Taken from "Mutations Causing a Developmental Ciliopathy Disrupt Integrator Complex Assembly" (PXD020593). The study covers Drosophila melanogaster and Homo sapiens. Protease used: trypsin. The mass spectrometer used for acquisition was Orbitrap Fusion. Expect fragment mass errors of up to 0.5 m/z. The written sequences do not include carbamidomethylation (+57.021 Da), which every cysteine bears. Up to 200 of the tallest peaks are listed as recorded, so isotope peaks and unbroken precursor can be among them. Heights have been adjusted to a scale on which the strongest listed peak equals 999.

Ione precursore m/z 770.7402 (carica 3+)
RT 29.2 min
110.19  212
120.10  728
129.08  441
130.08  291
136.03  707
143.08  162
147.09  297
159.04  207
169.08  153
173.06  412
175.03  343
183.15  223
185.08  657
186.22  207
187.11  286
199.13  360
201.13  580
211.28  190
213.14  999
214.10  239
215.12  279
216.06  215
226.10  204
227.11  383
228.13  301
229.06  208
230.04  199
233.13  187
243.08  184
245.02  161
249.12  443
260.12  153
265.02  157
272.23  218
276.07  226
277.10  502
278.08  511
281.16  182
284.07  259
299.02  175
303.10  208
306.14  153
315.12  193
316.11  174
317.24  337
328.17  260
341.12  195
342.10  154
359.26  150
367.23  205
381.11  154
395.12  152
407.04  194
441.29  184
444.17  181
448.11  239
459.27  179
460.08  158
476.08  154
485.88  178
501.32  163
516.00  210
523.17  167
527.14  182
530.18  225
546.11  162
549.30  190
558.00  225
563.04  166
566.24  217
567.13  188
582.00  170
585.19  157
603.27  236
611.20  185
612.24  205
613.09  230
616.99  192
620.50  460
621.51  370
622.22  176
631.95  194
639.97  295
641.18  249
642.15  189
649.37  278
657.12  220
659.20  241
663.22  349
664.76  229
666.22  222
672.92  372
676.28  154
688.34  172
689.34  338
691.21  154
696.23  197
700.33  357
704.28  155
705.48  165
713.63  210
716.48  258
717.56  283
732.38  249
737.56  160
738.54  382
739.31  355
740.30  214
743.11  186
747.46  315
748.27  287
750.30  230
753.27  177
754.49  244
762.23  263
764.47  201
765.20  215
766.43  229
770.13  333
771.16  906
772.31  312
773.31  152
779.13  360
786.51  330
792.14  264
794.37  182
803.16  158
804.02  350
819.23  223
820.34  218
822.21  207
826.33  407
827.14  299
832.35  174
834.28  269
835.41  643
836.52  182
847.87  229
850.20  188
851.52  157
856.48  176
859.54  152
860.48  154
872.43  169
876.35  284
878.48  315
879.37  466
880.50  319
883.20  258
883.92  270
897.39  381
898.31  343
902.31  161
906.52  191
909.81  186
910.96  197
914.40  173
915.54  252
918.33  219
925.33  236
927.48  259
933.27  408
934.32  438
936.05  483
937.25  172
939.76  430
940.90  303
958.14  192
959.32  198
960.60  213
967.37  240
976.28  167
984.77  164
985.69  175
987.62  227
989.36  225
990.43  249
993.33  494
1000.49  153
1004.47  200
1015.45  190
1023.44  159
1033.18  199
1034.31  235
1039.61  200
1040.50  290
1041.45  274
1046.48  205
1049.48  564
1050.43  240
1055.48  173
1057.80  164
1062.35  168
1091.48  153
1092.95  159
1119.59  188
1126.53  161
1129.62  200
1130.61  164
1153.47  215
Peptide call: VLLNNSLNNAQTMAHQLMGLK
Match confidence: 99%
Lower-ranked matches: n/a
PTMs: none
Formula: C98H168N30O30S2
Calculated mass: 2309.1984 Da
Precursor error: +0.2 ppm
Bond coverage: 13 of 20
Protein match: Cell division cycle protein 27 homolog (Cdc27, Q9VS37)
Residues: 512-532
Observed mass: 2309.199 Da
Residues whose order the peaks leave open: V1-L2, N5-S6, N8-Q11, T12-M13, Q16-L17
Fragment annotation:
129.08  y1-H2O
147.09  y1
185.08  a2
213.14  b2
260.12  y2
317.24  y3
448.11  y4
689.34  y6
754.49  b7
779.13  y14^2
826.33  y7
835.41  y15^2
879.37  y16^2 or y8-H2O
897.39  y8
936.05  y17^2
993.33  y18^2
1049.48  y19^2
1129.62  y10
1130.61  y10+i